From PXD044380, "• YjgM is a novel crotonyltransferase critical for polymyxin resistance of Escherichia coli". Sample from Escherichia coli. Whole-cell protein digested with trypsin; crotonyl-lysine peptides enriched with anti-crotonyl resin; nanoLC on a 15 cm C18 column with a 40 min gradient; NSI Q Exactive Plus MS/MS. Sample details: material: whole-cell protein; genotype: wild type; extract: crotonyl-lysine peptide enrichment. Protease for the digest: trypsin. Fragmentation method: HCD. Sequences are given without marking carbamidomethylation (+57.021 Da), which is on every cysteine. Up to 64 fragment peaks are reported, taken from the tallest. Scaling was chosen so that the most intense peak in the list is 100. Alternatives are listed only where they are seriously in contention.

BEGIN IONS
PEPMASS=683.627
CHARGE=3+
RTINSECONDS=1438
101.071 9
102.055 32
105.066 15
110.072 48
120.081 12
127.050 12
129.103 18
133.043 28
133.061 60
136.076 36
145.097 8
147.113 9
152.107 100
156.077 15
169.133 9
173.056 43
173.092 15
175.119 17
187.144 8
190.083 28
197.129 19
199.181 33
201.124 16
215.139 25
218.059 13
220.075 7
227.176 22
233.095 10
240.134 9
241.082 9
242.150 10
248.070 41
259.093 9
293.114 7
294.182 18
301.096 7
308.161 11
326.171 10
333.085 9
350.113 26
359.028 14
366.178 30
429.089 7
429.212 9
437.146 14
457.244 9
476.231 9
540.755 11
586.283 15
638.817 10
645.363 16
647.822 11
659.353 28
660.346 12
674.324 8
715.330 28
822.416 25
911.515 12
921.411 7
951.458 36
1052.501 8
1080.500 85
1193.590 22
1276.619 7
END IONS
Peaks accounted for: Imm-E at 102.055 | Imm-H at 110.072 | Imm-C(cam) at 133.043 | y1+ at 133.061 | Imm-Y at 136.076 | internal TA-CO at 145.097 | y2-NH3+ at 173.056 | internal TA at 173.092 | internal IT-CO at 187.144 | y2+ at 190.083 | internal IT-H2O at 197.129 | a2+ at 201.124 | internal IT at 215.139 | internal CG at 218.059 | internal SC-CO at 220.075 | internal EE-H2O at 241.082 | internal SC at 248.070 | internal EE at 259.093 | internal YE at 293.114 | internal PK(cr) at 294.182 | y3-NH3+ at 333.085 | y3+ at 350.113 | b3+ at 366.178 | y4+ at 437.146 | internal PK(cr)Y at 457.244 | b7++ at 476.231 | b8++ at 540.755 | b10-H2O++ at 638.817 | b10++ at 647.822 | b5+ at 659.353 | internal PK(cr)YEE at 715.330 | b6+ at 822.416 | b7+ at 951.458 | a8+ at 1052.501 | b8+ at 1080.500 | b9+ at 1193.590 | b10-H2O+ at 1276.619
Ranked matches:
#1 DIHPK(cr)YEEITASCSCGN (confidence 90%)
Molecular formula: C85H129N23O32S2
Calculated mass: 2047.8615 Da
Share of listed intensity explained: 66%
Backbone bonds with an ion: 11 of 16
Protein's organism: Escherichia coli
Order not shown by the fragments: D1-H3, P4-K5, A11-C13